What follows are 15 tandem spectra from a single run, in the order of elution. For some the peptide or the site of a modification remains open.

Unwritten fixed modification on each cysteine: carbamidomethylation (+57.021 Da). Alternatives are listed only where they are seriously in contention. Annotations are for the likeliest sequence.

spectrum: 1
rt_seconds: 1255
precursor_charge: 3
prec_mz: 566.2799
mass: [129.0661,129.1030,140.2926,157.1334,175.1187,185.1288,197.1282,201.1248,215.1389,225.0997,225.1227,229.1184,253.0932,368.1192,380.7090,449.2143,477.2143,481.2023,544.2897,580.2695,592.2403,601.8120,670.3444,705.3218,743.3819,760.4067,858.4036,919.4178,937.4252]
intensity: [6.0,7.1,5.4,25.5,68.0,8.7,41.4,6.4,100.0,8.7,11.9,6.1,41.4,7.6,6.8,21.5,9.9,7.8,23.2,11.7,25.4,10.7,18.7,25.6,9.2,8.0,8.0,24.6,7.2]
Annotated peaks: y1 at 175.1187 | y6 at 760.4067 | y6 2+ at 380.7090 | y9 2+ at 544.2897 | y10 2+ at 601.8120 | y11 2+ at 670.3444 | b8 at 937.4252 | y6-NH3 at 743.3819 | y7-NH3 at 858.4036 | b2-H2O at 225.1227 | b4-H2O at 477.2143 | b5-H2O at 592.2403 | b6-H2O at 705.3218 | b8-H2O at 919.4178 | a2 at 215.1389 | LD-CO internal at 201.1248 | DH-CO internal at 225.0997 | LD internal at 229.1184 | DH internal at 253.0932 | DHD internal at 368.1192 | LDHD internal at 481.2023
First choice: ELDHDLVDAQETRR
Reliability: 0.90
Chemical formula: C69H113N23O27; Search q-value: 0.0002

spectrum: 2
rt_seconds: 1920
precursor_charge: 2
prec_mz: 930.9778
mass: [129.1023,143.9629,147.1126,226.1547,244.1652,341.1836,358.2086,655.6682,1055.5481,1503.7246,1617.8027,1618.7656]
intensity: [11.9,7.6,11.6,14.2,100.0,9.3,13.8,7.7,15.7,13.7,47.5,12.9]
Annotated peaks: y1 at 147.1126 | y2 at 244.1652 | y3 at 358.2086 | b10 at 1055.5481 | y1-H2O at 129.1023 | y2-H2O at 226.1547 | y3-NH3 at 341.1836
First choice: GRIVEQGTVDETFANPK
Reliability: 0.90
Chemical formula: C80H129N23O28; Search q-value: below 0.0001

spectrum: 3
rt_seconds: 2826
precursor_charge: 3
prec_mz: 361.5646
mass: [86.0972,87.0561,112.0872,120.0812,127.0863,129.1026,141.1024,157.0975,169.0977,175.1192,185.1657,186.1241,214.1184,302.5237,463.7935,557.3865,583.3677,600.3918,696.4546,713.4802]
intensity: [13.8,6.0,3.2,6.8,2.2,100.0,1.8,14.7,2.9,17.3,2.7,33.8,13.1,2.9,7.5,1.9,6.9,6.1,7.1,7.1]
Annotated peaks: y1 at 175.1192 | y5 at 600.3918 | y6 at 713.4802 | y8 2+ at 463.7935 | b2 at 157.0975 | y5-NH3 at 583.3677 | y6-NH3 at 696.4546 | a2 at 129.1026 | VN-CO internal at 186.1241 | VN internal at 214.1184 | L/I immonium at 86.0972 | N immonium at 87.0561 | R-NH3 immonium at 112.0872
First choice: GVNVLGLVRR
Reliability: 0.75
Other contenders: GVNVIGLVRR (0.15)

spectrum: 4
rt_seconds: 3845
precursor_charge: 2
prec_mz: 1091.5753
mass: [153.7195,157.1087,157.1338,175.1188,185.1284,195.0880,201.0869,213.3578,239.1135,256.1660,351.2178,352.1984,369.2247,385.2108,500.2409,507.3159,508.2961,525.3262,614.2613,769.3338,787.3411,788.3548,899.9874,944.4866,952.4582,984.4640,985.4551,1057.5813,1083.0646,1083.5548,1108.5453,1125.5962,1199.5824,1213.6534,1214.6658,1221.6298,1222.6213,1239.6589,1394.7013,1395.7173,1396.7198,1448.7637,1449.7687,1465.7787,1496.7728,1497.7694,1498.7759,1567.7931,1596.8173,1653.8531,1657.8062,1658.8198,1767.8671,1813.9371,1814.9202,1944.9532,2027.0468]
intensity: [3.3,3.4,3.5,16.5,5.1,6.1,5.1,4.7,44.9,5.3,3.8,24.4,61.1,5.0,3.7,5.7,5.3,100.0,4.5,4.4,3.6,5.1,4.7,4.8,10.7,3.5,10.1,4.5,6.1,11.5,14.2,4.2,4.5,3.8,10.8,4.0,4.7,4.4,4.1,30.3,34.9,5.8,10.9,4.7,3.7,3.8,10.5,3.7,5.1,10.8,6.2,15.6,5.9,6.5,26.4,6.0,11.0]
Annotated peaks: y1 at 175.1188 | y3 at 369.2247 | y4 at 525.3262 | y11 at 1125.5962 | y15 at 1465.7787 | b2 at 185.1284 | b3 at 256.1660 | b4 at 385.2108 | b10 at 944.4866 | b11 at 1057.5813 | b13 at 1213.6534 | b18 at 1657.8062 | b19 at 1813.9371 | y1-H2O at 157.1087 | y3-NH3 at 352.1984 | y4-H2O at 507.3159 | y4-NH3 at 508.2961 | y9-NH3 at 952.4582 | y11-NH3 at 1108.5453 | y12-NH3 at 1221.6298 | y15-NH3 at 1448.7637 | a2 at 157.1338 | p-NH3 2+ at 1083.0646 | AE internal at 201.0869
First choice: ALAEQGFGGILGVGQGSDRPPR
Reliability: 0.90
Chemical formula: C94H152N30O30; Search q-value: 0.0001

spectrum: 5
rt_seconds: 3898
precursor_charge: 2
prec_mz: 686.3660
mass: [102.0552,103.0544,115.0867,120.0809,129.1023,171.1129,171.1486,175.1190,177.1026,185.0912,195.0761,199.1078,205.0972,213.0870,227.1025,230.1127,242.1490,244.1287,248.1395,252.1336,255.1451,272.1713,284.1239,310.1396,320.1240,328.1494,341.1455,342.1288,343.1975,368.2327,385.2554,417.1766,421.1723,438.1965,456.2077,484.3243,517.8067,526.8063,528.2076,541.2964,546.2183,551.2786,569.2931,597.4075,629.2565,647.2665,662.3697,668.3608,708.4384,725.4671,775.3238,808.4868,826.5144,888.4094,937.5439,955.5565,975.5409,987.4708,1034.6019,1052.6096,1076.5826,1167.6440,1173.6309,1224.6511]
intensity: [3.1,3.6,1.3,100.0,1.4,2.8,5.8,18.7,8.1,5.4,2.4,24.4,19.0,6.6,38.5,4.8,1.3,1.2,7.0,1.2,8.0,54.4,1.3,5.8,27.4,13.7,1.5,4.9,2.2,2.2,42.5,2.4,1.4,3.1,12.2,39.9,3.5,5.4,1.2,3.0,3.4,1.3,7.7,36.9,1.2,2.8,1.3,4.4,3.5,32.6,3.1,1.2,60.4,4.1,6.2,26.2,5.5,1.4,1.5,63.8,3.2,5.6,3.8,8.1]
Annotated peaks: y1 at 175.1190 | y2 at 272.1713 | y3 at 385.2554 | y4 at 484.3243 | y5 at 597.4075 | y6 at 725.4671 | y7 at 826.5144 | y8 at 955.5565 | y9 at 1052.6096 | y9 2+ at 526.8063 | y10 at 1167.6440 | y11 at 1224.6511 | b2 at 205.0972 | b3 at 320.1240 | b4 at 417.1766 | b5 at 546.2183 | b6 at 647.2665 | b7 at 775.3238 | b8 at 888.4094 | b9 at 987.4708 | y2-NH3 at 255.1451 | y3-NH3 at 368.2327 | y6-NH3 at 708.4384 | y8-H2O at 937.5439 | y9-H2O at 1034.6019 | y9-H2O 2+ at 517.8067 | b5-H2O at 528.2076 | b6-H2O at 629.2565 | a2 at 177.1026 | DP-CO internal at 185.0912 | PE-CO internal at 199.1078 | DP internal at 213.0870 | PE internal at 227.1025 | TQ internal at 230.1127 | QI internal at 242.1490 | PET-H2O internal at 310.1396 | PET internal at 328.1494 | DPE internal at 342.1288 | TQI internal at 343.1975 | PETQ internal at 456.2077 | PETQI internal at 569.2931 | PETQIV internal at 668.3608 | E immonium at 102.0552 | F immonium at 120.0809
First choice: FGDPETQIVLPR
Reliability: 0.99
Chemical formula: C62H98N16O19; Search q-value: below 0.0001
Another precursor seems to contribute: VVPTAELLTEATK (2+), giving y6 at 662.3697 | y9 at 975.5409 | y10 at 1076.5826 | y11 at 1173.6309

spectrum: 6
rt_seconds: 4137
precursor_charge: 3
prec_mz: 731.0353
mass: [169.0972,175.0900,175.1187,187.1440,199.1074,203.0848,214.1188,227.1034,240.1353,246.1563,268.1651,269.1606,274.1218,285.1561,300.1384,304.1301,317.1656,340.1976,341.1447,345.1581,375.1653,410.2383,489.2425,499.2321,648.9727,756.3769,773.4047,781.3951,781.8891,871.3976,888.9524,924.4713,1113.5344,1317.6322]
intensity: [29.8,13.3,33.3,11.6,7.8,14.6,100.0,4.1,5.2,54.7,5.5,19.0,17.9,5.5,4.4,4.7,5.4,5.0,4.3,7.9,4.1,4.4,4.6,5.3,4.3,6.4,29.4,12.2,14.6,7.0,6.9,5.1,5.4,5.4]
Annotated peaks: y1 at 175.1187 | y2 at 246.1563 | y4 at 489.2425 | y7 at 773.4047 | y15 2+ at 781.3951 | b3 at 214.1188 | b4 at 345.1581 | y7-NH3 at 756.3769 | y8-NH3 at 871.3976 | y10-NH3 at 1113.5344 | b6-H2O at 499.2321 | a4 at 317.1656 | AM-CO internal at 175.0900 | AM internal at 203.0848 | AAM internal at 274.1218 | MAT internal at 304.1301
First choice: AAAMATLGFAGVEIDGARNEAR
Reliability: 0.90
Chemical formula: C92H151N29O31S; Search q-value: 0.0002

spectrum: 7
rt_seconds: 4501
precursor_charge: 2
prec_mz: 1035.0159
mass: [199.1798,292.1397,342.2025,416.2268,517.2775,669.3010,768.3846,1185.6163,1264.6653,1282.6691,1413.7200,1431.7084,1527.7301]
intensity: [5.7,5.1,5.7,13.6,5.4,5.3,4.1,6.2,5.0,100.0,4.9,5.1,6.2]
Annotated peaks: y4 at 416.2268 | y5 at 517.2775 | y11 at 1185.6163 | y12 at 1282.6691 | y13 at 1413.7200 | y15 at 1527.7301 | b3 at 342.2025 | y12-H2O at 1264.6653 | a2 at 199.1798
First choice: LLDAEGGMPPVETELTPSGR
Reliability: 0.90
Chemical formula: C88H145N23O32S; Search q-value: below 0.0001

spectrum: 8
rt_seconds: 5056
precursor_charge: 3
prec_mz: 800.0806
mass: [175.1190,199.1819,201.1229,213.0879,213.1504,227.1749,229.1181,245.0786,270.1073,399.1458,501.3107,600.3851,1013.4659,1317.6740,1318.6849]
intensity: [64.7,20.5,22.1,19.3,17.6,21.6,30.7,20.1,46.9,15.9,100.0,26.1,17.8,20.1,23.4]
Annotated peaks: y1 at 175.1190 | y4 at 501.3107 | y5 at 600.3851 | y11 at 1317.6740 | b3 at 270.1073 | b4 at 399.1458 | EV-CO internal at 201.1229 | PD internal at 213.0879 | LL internal at 227.1749 | EV internal at 229.1181 | y11 13C at 1318.6849
First choice: GPDEVLLLDEPDNYLDVPTKR
Reliability: 0.90
Chemical formula: C106H168N26O37; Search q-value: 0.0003

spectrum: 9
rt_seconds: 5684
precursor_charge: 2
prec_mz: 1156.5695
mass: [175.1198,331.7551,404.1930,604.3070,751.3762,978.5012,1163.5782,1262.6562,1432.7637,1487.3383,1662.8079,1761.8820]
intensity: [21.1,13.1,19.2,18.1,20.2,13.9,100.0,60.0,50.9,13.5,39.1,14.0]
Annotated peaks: y1 at 175.1198 | y6 at 604.3070 | y7 at 751.3762 | y9 at 978.5012 | y11 at 1163.5782 | y12 at 1262.6562 | y14 at 1432.7637 | y16 at 1662.8079 | y17 at 1761.8820 | AFNA internal at 404.1930
First choice: FAFNAVDDGLVGQQVFAGEATR
Reliability: 0.90
Chemical formula: C103H154N28O33; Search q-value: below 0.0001

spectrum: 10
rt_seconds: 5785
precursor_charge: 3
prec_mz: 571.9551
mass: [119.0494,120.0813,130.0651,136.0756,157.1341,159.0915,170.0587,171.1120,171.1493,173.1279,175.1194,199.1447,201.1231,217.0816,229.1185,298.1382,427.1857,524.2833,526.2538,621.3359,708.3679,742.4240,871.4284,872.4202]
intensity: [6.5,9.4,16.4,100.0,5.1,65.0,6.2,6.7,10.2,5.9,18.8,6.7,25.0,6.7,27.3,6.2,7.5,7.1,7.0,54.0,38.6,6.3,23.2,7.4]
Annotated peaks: y1 at 175.1194 | y4 at 524.2833 | y5 at 621.3359 | y6 at 708.3679 | y7 at 871.4284 | b2 at 229.1185 | a2 at 201.1231 | DT internal at 217.0816 | F immonium at 120.0813 | Y immonium at 136.0756 | W immonium at 159.0915
First choice: IDIDTVWYSPTTFR
Reliability: 0.90
Chemical formula: C80H116N18O24; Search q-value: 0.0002

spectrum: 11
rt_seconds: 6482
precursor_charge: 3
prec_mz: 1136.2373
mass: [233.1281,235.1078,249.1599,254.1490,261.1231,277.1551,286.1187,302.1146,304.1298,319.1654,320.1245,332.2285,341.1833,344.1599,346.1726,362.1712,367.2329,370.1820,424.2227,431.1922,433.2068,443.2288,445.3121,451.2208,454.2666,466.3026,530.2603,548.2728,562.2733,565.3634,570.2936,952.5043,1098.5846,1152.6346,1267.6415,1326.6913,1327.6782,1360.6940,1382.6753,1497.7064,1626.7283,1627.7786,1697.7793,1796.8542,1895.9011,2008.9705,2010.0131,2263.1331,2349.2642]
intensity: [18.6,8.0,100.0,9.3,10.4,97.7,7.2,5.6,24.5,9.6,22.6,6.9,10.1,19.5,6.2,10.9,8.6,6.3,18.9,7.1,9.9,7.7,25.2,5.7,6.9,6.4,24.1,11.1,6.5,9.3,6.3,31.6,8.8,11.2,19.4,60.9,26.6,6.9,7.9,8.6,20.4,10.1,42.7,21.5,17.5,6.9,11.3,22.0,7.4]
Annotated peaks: y3 at 332.2285 | y4 at 445.3121 | y9 at 952.5043 | y11 at 1152.6346 | y12 at 1267.6415 | y13 at 1382.6753 | y14 at 1497.7064 | y15 at 1626.7283 | y16 at 1697.7793 | y17 at 1796.8542 | y18 at 1895.9011 | y19 at 2008.9705 | b2 at 277.1551 | b3 at 424.2227 | a2 at 249.1599 | PY-CO internal at 233.1281 | FS internal at 235.1078 | PGV internal at 254.1490 | PY internal at 261.1231 | VSPG internal at 341.1833 | PYT-H2O internal at 344.1599 | PYT internal at 362.1712 | PGVI internal at 367.2329 | YTVS internal at 451.2208 | PGVIV internal at 466.3026 | PYTVS internal at 548.2728
First choice: YLFSSPYTVSPGVIVVAEDDDSISSFADLKGK
Reliability: 0.90
Chemical formula: C155H236N34O52; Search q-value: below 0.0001

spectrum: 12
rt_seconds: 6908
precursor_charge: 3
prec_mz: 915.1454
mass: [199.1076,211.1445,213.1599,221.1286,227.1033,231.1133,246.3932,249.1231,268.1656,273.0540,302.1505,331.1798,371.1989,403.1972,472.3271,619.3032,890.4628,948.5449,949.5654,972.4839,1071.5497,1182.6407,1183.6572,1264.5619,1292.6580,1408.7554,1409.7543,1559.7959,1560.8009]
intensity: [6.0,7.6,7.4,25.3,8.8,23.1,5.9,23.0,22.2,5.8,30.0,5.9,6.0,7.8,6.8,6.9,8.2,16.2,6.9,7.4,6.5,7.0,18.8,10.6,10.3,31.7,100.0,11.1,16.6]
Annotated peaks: y7 at 619.3032 | y10 at 890.4628 | y14 at 1292.6580 | y17 at 1559.7959 | b10 at 972.4839 | b11 at 1071.5497 | y17 13C at 1560.8009
First choice: M[+15.9949]QGLGVIADAVLPLGPGFTAVTGETGAGK
Reliability: 0.60

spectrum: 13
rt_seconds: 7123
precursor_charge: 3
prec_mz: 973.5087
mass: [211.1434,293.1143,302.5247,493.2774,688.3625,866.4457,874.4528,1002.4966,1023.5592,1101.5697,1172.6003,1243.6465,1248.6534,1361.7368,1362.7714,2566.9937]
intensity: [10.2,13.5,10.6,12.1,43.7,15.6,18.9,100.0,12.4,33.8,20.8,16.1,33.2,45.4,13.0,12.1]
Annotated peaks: y6 at 688.3625 | y7 at 874.4528 | y9 at 1002.4966 | y10 at 1101.5697 | y11 at 1172.6003 | y12 at 1243.6465 | b13 at 1248.6534 | b14 at 1361.7368 | PL internal at 211.1434
First choice: TIATTGHGPLDALLWQAAVGAWPLSSER
Reliability: 0.90
Chemical formula: C132H204N36O39; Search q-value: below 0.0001

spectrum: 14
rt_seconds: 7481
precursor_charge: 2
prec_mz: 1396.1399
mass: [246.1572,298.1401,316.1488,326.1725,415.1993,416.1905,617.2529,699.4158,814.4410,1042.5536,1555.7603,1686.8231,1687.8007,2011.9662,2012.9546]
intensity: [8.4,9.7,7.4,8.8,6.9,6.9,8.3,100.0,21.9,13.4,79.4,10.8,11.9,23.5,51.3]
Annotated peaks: y2 at 246.1572 | y7 at 699.4158 | y8 at 814.4410 | y10 at 1042.5536 | y15 at 1555.7603 | y19 at 2011.9662 | b3 at 316.1488 | b5 at 617.2529 | b3-H2O at 298.1401 | PDL internal at 326.1725 | LWD internal at 415.1993 | y19 13C at 2012.9546
First choice: DSLWDYPDLMPTAEDIDDPSGLVAR
Reliability: 0.90
Chemical formula: C122H183N29O44S; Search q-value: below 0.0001

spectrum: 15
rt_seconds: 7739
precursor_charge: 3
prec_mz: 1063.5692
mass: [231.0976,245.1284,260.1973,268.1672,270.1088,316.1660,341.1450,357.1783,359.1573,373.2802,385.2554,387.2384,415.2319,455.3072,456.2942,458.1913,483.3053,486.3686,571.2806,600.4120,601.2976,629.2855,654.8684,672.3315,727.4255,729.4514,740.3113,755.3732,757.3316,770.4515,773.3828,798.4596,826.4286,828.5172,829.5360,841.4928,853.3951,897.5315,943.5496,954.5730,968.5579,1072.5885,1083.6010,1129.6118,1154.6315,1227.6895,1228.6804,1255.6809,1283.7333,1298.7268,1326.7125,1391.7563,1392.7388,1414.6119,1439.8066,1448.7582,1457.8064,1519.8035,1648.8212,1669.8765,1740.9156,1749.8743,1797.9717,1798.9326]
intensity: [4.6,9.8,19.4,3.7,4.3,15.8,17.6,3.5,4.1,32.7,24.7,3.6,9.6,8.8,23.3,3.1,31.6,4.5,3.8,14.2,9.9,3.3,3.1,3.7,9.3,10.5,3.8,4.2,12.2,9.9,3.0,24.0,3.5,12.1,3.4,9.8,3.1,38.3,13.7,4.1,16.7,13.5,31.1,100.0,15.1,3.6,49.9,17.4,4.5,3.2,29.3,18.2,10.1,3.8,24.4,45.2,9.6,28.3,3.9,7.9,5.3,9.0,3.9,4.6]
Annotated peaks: y2 at 260.1973 | y3 at 373.2802 | y4 at 486.3686 | y5 at 600.4120 | y6 at 729.4514 | y7 at 828.5172 | y8 at 943.5496 | y9 at 1072.5885 | y10 at 1129.6118 | y11 at 1228.6804 | y12 at 1391.7563 | y13 at 1448.7582 | y14 at 1519.8035 | y15 at 1648.8212 | y16 at 1749.8743 | b4 at 483.3053 | b6 at 727.4255 | b7 at 798.4596 | b8 at 897.5315 | b9 at 968.5579 | b10 at 1083.6010 | b11 at 1154.6315 | b12 at 1255.6809 | b13 at 1326.7125 | b14 at 1439.8066 | b16 at 1669.8765 | b17 at 1740.9156 | b18 at 1797.9717 | b13-H2O 2+ at 654.8684 | b16-H2O 2+ at 826.4286 | a4 at 455.3072 | a12 at 1227.6895 | a13 at 1298.7268 | TE internal at 231.0976 | PF internal at 245.1284 | PFA internal at 316.1660 | ENI internal at 357.1783 | ADAT internal at 359.1573 | VPFA internal at 415.2319 | DVEN internal at 458.1913 | PFAVAD internal at 601.2976
First choice: RLNVPFAVADATALTEAGYVGEDVENILLK
Reliability: 0.99
Chemical formula: C143H230N36O46; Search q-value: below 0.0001

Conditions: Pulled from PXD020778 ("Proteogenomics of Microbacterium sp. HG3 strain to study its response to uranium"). Sample species: Microbacterium sp. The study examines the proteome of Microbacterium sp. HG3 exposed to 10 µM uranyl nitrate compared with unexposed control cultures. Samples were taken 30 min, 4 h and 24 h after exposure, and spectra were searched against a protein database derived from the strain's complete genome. The proteins underwent trypsin digestion. The mass spectrometer used for acquisition was Q Exactive HF.